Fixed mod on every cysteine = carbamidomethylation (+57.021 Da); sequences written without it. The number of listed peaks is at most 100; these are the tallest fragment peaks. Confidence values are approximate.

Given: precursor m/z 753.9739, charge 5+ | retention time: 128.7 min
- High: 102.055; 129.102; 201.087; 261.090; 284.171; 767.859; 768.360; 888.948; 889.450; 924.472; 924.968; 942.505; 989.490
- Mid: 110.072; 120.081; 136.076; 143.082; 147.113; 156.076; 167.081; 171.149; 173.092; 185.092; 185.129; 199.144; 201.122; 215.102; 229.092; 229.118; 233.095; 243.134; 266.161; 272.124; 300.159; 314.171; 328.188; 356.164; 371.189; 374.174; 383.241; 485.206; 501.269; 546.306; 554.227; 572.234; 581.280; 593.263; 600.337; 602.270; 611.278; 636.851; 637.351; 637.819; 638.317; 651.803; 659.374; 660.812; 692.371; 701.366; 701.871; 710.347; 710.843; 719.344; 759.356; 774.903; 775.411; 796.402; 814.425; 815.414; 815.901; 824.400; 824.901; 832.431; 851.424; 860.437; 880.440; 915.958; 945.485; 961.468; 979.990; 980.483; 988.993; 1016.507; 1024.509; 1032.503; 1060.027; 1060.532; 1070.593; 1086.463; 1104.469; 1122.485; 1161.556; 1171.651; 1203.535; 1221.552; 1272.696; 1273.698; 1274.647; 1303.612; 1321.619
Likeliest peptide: EMIESMKEGSVVVDLAAEAGGNFETTKPGELYVHK
Confidence in the match: near certain, 99%
Modified residues: none | Calculated mass: 3764.8277 Da | Mass error: +1.4 ppm | Explained intensity: 85% | From protein: NAD(P) transhydrogenase, mitochondrial (Nnt, Q61941) | Organism: Mus musculus | Order not shown by the fragments: E1-M2, E4-S10, G21-N22, P28-L31
What each peak is: y1 147.11, y2 284.17, y3 383.24, y4 546.31, y8 942.51, y9 1070.59, y10 1171.65, y11 1272.70, y11²⁺ 636.85, y12²⁺ 701.37, y13²⁺ 774.90, y15²⁺ 860.44, y16²⁺ 888.95, y17²⁺ 924.47, y18²⁺ 988.99, y19²⁺ 1024.51, y20²⁺ 1060.03, b2 261.09, b3 374.17, b10 1122.49, b11 1221.55, b11²⁺ 611.28, b12²⁺ 660.81, b13²⁺ 710.35, b14²⁺ 767.86, b15²⁺ 824.40, b33³⁺ 1161.56, y1-H2O 129.10, y2-H2O 266.16, y12-H2O²⁺ 692.37, y16-NH3²⁺ 880.44, y17-NH3²⁺ 915.96, y18-H2O²⁺ 979.99, y18-NH3²⁺ 980.48, b3-H2O 356.16, b4-H2O 485.21, b5-H2O 572.23, b10-H2O 1104.47, b11-H2O 1203.54, b11-H2O²⁺ 602.27, b12-H2O²⁺ 651.80, a1 102.06, a2 233.10, int(AA) 143.08, int(VV-CO) 171.15, int(AE-CO) 173.09, int(LA) 185.13, int(VV) 199.14, int(AE) 201.09, int(DL-CO) 201.12, int(VD) 215.10, int(GGN) 229.09, int(DL) 229.12, int(IE) 243.13, int(AAE) 272.12, int(VVD) 314.17, int(VDL) 328.19, H immonium 110.07, F immonium 120.08, Y immonium 136.08, y11²⁺+i 637.35, y12²⁺+i 701.87, b13²⁺+i 710.84, b14²⁺+i 768.36, y13²⁺+i 775.41, b15²⁺+i 824.90, y16²⁺+i 889.45, y17²⁺+i 924.97, y18²⁺+i 989.49, y20²⁺+i 1060.53, y11+i 1273.70

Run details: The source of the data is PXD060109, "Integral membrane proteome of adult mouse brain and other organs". Organism: Mus musculus. Recorded for this sample: genotype: wild type; material: heart; extract: integral membrane fraction (carbonate-extracted); time: adult. The protease used was trypsin.